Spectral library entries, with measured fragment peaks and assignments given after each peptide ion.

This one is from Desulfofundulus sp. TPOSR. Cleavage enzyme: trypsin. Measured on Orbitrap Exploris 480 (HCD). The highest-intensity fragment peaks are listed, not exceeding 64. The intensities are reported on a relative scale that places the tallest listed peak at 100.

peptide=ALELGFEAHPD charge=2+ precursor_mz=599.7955
102.056, 14 = imm(E)
104.053, 12
110.072, 20 = imm(H)
120.081, 16 = imm(F)
129.103, 11
132.103, 6
136.077, 5
143.119, 5 = LG-CO internal
157.134, 100 = a2
171.114, 4 = LG internal
177.104, 4 = GF-CO internal
185.129, 89 = b2
187.146, 5
197.129, 16
205.099, 4 = GF internal
209.105, 5 = AH internal
214.157, 3
215.140, 21 = LE-CO internal
225.125, 6 = LE-H2O internal
230.115, 3
231.099, 17 = y2
242.152, 4
243.136, 14 = LE internal
249.100, 6
267.111, 6
314.173, 53 = b3
338.148, 7 = EAH internal
350.150, 6 = y3-H2O
368.159, 19 = y3
371.196, 3
401.221, 4
405.178, 3 = GFEA internal
427.259, 7 = b4
429.212, 3
439.194, 14 = y4
457.222, 4
458.263, 4
479.227, 7
479.762, 8
485.216, 9 = FEAH internal
514.244, 25
542.238, 40
550.233, 4 = y5-H2O
568.239, 23 = y5
569.252, 5
585.830, 4
627.329, 11
635.393, 11
655.323, 27
691.334, 4
715.306, 18 = y6
748.469, 6
756.378, 7
772.329, 75 = y7
784.367, 16
820.389, 6
853.516, 12
861.453, 3
885.414, 41 = y8
958.527, 11
980.570, 8
996.447, 8 = y9-H2O
1014.457, 32 = y9
1228.678, 3
Probability correct: 0.99

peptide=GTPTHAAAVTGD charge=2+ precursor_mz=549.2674
102.056, 5
110.072, 17 = imm(H)
129.103, 33
131.082, 34 = a2
134.045, 61 = y1
135.774, 6
137.034, 6
143.118, 6
147.115, 9
159.077, 90 = b2
159.092, 8
173.057, 14 = y2-H2O
173.129, 6 = VT-CO internal
183.115, 7 = VT-H2O internal
191.067, 100 = y2
191.088, 7
201.125, 11 = VT internal
244.169, 7
249.039, 5
274.104, 14 = y3-H2O
292.115, 69 = y3
351.181, 8 = HAAA internal
356.137, 6
366.199, 16
366.692, 6
375.204, 8
380.708, 9
389.715, 10
407.209, 12
442.265, 6
470.234, 8 = y10^2
478.245, 17 = PTHAA internal
505.258, 11
521.286, 12
547.270, 9 = b6-H2O
565.274, 16 = b6
618.305, 7 = b7-H2O
636.318, 32 = b7
648.352, 35
679.352, 8 = a8
689.337, 22 = b8-H2O
705.371, 7
707.350, 66 = b8
731.388, 10
735.387, 8
749.393, 8
778.426, 14 = a9
788.406, 22 = b9-H2O
806.419, 74 = b9
808.401, 9
847.395, 10
889.457, 14 = b10-H2O
907.460, 13 = b10
939.463, 12 = y10
Probability correct: 0.99

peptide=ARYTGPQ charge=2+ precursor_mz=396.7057
101.072, 1 = imm(Q)
110.072, 4
112.088, 1 = imm(R-NH3)
115.087, 4
120.082, 2
127.088, 3 = GP-CO internal
129.103, 8
130.051, 1 = y1-NH3
130.087, 1
136.076, 3 = imm(Y)
141.067, 1
147.077, 7 = y1
147.114, 1
155.082, 5 = GP internal
156.078, 3
158.094, 1
175.119, 4
183.150, 6
186.087, 2
187.109, 33
211.120, 4 = b2-NH3
211.146, 3
226.122, 1 = y2-H2O
227.103, 7 = y2-NH3
228.146, 4 = b2
244.131, 19 = y2
244.163, 1
252.141, 2
261.148, 2
266.140, 2 = b5-H2O^2
275.143, 1 = b5^2
284.126, 2 = y3-NH3
301.154, 3 = y3
309.674, 2
311.174, 1
318.685, 1
323.673, 2 = b6^2
340.125, 1
356.158, 1
380.199, 1
387.234, 1
387.725, 1
391.210, 2 = b3
448.233, 2
464.263, 4 = a4
474.247, 1 = b4-H2O
477.258, 1
492.260, 7 = b4
499.306, 4
505.254, 11
521.287, 10 = a5
531.259, 3
532.271, 1
548.287, 1
549.281, 100 = b5
590.345, 1
618.338, 1
636.352, 2
663.351, 3
677.288, 2
Probability correct: 0.95

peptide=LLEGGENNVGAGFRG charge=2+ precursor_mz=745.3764
102.056, 5 = imm(E)
110.072, 8
120.081, 5 = imm(F)
129.103, 30
136.076, 9
143.118, 5
171.113, 9
175.119, 8
187.072, 10 = EG internal
199.160, 6
199.181, 92 = a2
227.176, 56 = b2
232.141, 5 = y2
235.120, 6
243.134, 13 = LE internal
244.094, 35 = EN internal
285.157, 14 = VGAG internal
329.185, 7
356.222, 9 = b3
357.178, 46 = LEGG internal
397.173, 5
414.200, 59
415.197, 9
428.214, 20
436.231, 28 = y4
470.266, 10 = b5
482.261, 15
499.290, 26
507.267, 16 = y5
508.278, 5
509.269, 5
510.259, 9
521.300, 5
524.276, 7
527.284, 60
533.283, 14
541.296, 12
564.292, 100 = y6
583.208, 6
623.341, 7
640.363, 16
663.362, 30 = y7
682.286, 6
683.278, 8
688.830, 7 = y14^2
713.351, 5 = b7
718.367, 7
727.359, 6
728.357, 9
736.377, 7 = precursor-H2O^2
736.874, 12 = precursor-NH3^2
760.371, 6 = y8-NH3
777.400, 18 = y8
829.497, 7
891.451, 35 = y9
900.516, 6
1020.485, 12 = y10
1077.505, 15 = y11
1117.487, 6 = y12-NH3
1134.534, 79 = y12
1245.569, 9 = y13-H2O
1246.549, 16 = y13-NH3
1247.569, 6
1263.572, 76 = y13
Probability correct: 0.99

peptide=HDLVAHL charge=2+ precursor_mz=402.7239
102.056, 8
104.054, 4
110.072, 100 = imm(H)
120.081, 12
129.103, 12
130.051, 5
132.103, 9 = y1
136.076, 4
150.059, 3
156.078, 3
158.094, 6
175.120, 32
181.110, 3
189.088, 3
201.089, 2
201.123, 9
209.107, 2
213.088, 5
229.121, 6
230.115, 22
240.136, 5
244.167, 3
253.095, 14 = b2
269.162, 12 = y2
271.178, 2
274.188, 10
288.205, 84
297.158, 3
319.657, 2
320.183, 5
323.179, 6
337.179, 11 = b6^2
340.201, 5 = y3
346.183, 7
366.180, 7 = b3
368.195, 3
383.249, 3
385.222, 5
386.207, 7
387.274, 3
393.722, 3 = precursor-H2O^2
410.241, 4
411.245, 5
423.193, 3
460.260, 5
465.248, 12 = b4
474.267, 9
502.301, 8
508.288, 7 = a5
510.350, 3
516.805, 2
536.285, 29 = b5
540.284, 3
552.351, 3 = y5
558.310, 5
574.348, 6
587.354, 5
620.301, 4
655.316, 4
667.380, 8 = y6
672.335, 4
673.338, 6 = b6
674.327, 3
691.348, 5
Probability correct: 0.98